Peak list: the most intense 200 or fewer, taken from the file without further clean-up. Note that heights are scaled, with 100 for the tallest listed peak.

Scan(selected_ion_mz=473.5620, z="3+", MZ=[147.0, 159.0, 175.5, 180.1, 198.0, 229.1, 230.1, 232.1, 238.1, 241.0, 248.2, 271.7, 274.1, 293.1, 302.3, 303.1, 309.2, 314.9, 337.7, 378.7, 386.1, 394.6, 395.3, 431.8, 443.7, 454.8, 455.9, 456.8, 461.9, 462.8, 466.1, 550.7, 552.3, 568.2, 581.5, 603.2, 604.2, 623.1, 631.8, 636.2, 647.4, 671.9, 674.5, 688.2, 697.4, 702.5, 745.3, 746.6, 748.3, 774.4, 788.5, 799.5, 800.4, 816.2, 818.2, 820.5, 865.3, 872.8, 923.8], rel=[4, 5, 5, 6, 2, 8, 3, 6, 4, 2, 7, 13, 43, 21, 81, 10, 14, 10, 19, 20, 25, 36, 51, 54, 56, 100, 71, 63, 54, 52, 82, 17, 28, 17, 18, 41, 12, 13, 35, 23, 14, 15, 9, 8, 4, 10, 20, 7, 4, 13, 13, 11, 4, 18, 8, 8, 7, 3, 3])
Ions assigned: 466.1 y3 +YQR, 603.2 y4 +H, 302.3 y4^2, 337.7 y5^2 +A, 788.5 y6 +N, 394.6 y6^2, 568.2 y9^2 +EC(+57.02)G, 745.3 b6, 816.2 b7 +A, 623.1 b10^2 +HYQ, 386.1 a3 or y6-NH3^2, 604.2 y4+i
Ranked matches:
- KREC(+57.02)GNAHYQR (near certain)
Mods: carbamidomethylation on C4 | Chemical formula: C57H91N23O18S | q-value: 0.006 | Protein: Peptidyl-prolyl cis-trans isomerase FKBP8 (FKBP8, Q14318) | Position in protein: 224-234 | Organism: Homo sapiens

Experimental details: Taxon: Homo sapiens. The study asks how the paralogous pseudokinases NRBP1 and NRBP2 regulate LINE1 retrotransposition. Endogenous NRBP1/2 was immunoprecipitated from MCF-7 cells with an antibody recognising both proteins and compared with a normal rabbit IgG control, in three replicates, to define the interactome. Sample details: strain: MCF-7; material: cells; extract: immunoprecipitate, in-gel trypsin digest. enzyme=trypsin. Fragment m/z values are accurate only to about 0.5.